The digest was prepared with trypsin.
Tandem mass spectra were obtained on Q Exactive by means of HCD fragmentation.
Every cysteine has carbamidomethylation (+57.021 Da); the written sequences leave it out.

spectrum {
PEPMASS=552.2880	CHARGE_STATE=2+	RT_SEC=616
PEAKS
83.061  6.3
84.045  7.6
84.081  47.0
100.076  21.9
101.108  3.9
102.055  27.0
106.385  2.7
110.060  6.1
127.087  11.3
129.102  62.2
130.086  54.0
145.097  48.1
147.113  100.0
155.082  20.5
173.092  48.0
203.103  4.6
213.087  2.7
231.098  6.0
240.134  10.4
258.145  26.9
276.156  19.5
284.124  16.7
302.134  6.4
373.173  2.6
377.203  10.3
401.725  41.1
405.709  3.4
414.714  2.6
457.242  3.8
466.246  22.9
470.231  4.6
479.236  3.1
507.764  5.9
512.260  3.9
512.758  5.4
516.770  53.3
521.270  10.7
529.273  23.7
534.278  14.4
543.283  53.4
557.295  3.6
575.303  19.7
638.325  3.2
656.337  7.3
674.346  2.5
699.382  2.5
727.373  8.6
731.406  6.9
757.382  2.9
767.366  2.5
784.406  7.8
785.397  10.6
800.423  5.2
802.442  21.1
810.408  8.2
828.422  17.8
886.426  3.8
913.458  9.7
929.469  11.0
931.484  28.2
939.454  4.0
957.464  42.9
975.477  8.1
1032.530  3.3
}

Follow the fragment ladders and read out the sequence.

The uncharged mass of the precursor at m/z 552.2880 (2+) is 1102.561 Da.

Reading from the C-terminal end, the y series starts at water plus a proton (19.018):
y1 147.113: +128.095 = K
y2 276.156: +129.043 = E
y3 377.203: +101.047 = T
y5 575.303: +198.100 = possibly P + T
y6 731.406: +156.103 = R
y7 802.442: +71.036 = A
y8 931.484: +129.042 = E
y9 1032.530: +101.046 = T
Final y -> MH+: 71.04 = A

b series, N-terminal residue first, counted from a proton (1.007):
b2 173.092: +172.085 = possibly A + T
b3 302.134: +129.042 = E
b4 373.173: +71.039 = A
b5 529.273: +156.100 = R
b7 727.373: +198.100 = possibly P + T
b8 828.422: +101.049 = T
b9 957.464: +129.042 = E
Taking water and the last b ion from MH+ leaves 128.09 = K

So far the sequence reads ATEAR[198.100]TEK, with masses in place of the unread parts.

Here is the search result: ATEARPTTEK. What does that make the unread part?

- PT: calculated 198.100, observed 198.100
The peptide's calculated mass is 1102.562 Da.

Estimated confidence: 0.99
Matched peaks: 84.045 -> immonium E-H2O, 84.081 -> immonium K-NH3, 101.108 -> immonium K, 102.055 -> immonium E, 129.102 -> y1-H2O, 130.086 -> y1-NH3, 145.097 -> a2, 147.113 -> y1, 155.082 -> b2-H2O, 173.092 -> b2, 203.103 -> internal TT, 213.087 -> internal TE-H2O, 231.098 -> internal TE, 258.145 -> y2-H2O, 276.156 -> y2, 284.124 -> b3-H2O, 302.134 -> b3, 373.173 -> b4, 377.203 -> y3, 401.725 -> y7++, 405.709 -> b8-H2O++, 414.714 -> b8++, 457.242 -> y8-H2O++, 466.246 -> y8++, 470.231 -> b9-H2O++, 479.236 -> b9++, 507.764 -> y9-H2O++, 516.770 -> y9++, 529.273 -> b5, 543.283 -> p-H2O++, 557.295 -> y5-H2O, 575.303 -> y5, 699.382 -> a7, 727.373 -> b7, 731.406 -> y6, 800.423 -> a8, 802.442 -> y7, 810.408 -> b8-H2O, 828.422 -> b8, 929.469 -> a9, 931.484 -> y8, 939.454 -> b9-H2O, 957.464 -> b9, 1032.530 -> y9